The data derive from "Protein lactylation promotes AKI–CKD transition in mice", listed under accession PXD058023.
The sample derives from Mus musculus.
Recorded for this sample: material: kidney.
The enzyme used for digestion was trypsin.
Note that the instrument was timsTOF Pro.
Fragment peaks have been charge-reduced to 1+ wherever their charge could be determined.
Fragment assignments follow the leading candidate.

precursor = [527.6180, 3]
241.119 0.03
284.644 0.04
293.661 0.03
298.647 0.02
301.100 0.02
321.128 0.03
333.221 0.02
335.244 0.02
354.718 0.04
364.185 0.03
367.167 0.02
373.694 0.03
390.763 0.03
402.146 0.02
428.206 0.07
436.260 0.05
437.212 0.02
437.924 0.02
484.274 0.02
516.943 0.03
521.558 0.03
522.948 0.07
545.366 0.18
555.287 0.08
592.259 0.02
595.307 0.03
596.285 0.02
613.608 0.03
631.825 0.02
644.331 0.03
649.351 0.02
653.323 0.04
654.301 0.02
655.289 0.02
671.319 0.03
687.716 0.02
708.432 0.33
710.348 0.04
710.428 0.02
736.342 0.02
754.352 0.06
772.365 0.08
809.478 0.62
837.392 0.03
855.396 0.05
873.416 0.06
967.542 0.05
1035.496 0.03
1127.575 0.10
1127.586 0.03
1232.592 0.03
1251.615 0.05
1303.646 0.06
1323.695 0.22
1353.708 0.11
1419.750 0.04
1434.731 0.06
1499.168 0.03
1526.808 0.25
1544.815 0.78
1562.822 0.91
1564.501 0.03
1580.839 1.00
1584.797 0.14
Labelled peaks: 545.37: y(4), 708.43: y(5) +Y, 354.72: y(5) 2+, 809.48: y(6) +T, 967.54: y(8) +GT, 484.27: y(8) 2+, 1127.58: y(9) +C[Carbamidomethyl], 1323.70: y(11) +PV, 671.32: b(6), 772.37: b(7) +T, 873.42: b(8) +T, 437.21: b(8) 2+, 1434.73: b(12), 555.29: y(9)-H2O 2+, 241.12: b(2)-NH3, 436.26: b(4)-H2O, 596.29: b(5)-H2O, 298.65: b(5)-H2O 2+, 754.35: b(7)-H2O, 855.40: b(8)-H2O, 428.21: b(8)-H2O 2+, 1232.59: b(10)-H2O, 1303.65: b(11)-H2O, 1580.84: parent
Best hit: EKPVC[Carbamidomethyl]GTTYK[hydroxyisobutyryl]ALK
Certainty: 0.90
Modified residues: carbamidomethylation on C5 and hydroxyisobutyrylation on K10; Precursor mass error: +2.6 ppm; Intensity explained: 51%; Bonds covered: 8 of 12; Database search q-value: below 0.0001; Taxon: Mus musculus; Precursor neutral mass: 1579.832 Da; Stretches of unproven order: E1-K2, P3-V4, K10-L12